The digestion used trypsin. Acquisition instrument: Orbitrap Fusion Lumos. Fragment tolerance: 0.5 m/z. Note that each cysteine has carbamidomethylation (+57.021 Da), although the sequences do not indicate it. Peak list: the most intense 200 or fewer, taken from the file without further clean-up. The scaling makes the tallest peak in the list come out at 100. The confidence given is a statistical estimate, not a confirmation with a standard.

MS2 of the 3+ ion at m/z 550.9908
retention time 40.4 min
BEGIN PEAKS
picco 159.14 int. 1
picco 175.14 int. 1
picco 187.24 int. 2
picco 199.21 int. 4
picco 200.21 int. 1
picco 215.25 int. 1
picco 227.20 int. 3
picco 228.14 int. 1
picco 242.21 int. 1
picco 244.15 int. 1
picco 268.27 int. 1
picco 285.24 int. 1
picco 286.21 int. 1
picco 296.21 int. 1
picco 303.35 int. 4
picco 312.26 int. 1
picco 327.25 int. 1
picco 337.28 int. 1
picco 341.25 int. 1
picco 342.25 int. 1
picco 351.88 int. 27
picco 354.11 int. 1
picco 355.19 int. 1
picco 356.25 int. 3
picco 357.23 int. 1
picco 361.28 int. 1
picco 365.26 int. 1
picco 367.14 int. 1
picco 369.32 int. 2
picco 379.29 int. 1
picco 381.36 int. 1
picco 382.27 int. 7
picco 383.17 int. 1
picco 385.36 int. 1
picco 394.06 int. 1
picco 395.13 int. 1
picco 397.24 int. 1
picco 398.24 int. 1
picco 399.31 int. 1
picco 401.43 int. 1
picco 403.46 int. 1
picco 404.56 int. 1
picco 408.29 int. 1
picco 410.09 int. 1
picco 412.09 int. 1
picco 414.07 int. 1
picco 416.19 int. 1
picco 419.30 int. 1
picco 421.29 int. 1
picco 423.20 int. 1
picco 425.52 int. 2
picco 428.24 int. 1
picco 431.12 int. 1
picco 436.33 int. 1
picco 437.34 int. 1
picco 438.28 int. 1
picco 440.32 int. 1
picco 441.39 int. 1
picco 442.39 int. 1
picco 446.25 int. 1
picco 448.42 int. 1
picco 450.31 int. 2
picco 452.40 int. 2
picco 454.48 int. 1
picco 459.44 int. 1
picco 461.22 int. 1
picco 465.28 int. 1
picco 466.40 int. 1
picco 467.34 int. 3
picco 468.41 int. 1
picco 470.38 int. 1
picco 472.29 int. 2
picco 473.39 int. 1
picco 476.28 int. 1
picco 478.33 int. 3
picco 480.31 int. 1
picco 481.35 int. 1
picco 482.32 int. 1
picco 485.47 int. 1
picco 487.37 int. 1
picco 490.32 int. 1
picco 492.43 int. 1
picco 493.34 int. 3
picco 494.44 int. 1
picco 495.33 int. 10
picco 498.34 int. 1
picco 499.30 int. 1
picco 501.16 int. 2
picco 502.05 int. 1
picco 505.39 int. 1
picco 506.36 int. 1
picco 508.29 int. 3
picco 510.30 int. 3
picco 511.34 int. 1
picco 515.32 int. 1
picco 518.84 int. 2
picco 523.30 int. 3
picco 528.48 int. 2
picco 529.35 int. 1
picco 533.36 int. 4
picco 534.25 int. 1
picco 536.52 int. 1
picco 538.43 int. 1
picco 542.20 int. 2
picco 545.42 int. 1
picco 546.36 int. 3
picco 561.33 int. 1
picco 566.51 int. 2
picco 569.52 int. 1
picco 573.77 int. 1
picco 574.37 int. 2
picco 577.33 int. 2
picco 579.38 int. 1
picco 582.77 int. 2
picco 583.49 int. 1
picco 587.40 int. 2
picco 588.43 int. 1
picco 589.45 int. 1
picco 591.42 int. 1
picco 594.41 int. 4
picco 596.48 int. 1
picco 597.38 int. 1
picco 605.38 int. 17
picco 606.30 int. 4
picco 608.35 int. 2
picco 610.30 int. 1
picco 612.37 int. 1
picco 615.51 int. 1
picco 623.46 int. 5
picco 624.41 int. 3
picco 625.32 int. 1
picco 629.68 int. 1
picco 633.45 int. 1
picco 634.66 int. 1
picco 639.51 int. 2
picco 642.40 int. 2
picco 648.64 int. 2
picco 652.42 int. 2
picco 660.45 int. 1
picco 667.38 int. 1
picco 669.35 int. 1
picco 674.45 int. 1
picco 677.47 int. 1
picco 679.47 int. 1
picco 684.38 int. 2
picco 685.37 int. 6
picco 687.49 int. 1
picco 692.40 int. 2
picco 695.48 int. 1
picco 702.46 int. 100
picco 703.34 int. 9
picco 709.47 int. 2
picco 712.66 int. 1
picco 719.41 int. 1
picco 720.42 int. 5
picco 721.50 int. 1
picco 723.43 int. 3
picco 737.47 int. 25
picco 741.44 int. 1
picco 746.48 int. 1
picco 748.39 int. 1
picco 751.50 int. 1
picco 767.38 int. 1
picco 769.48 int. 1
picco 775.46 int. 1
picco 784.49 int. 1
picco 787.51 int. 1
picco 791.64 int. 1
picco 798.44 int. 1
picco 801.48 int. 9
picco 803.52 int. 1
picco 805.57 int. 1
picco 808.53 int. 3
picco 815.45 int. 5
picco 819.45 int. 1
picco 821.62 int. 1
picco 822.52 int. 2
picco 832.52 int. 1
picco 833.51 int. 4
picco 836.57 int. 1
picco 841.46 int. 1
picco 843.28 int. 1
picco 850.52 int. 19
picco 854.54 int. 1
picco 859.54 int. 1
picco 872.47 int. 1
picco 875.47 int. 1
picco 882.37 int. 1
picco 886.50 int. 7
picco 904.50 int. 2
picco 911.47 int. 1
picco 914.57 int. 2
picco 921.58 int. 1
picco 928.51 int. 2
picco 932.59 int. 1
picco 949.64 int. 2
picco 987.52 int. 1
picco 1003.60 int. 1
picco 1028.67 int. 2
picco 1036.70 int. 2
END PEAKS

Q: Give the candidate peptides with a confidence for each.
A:
1. LLEPGLNIVPPFVSR | confident

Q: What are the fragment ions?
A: y(6)+ at 702.46 | y(6)++ at 351.88 | b(7)+ at 737.47 | b(8)+ at 850.52 | y(5)+ at 605.38 | y(6)+ isotope at 703.34 | y(7)+ at 801.48 | y(6)-NH3+ at 685.37 | b(7)-NH3+ at 720.42 | b(6)+ at 623.46 | y(5)+ isotope at 606.30 | a(2)+ at 199.21 | b(8)-NH3+ at 833.51 | b(2)+ at 227.20 | b(3)+ at 356.25 | b(5)+ at 510.30 | y(4)+ at 508.29 | y(8)+ at 914.57 | y(6)-H2O+ at 684.38 | b(9)+ at 949.64 | b(5)+ isotope at 511.34 | b(3)+ isotope at 357.23 | b(7)-NH3+ isotope at 721.50

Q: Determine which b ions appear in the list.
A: b2, b3, b5, b6, b7, b8 and b9.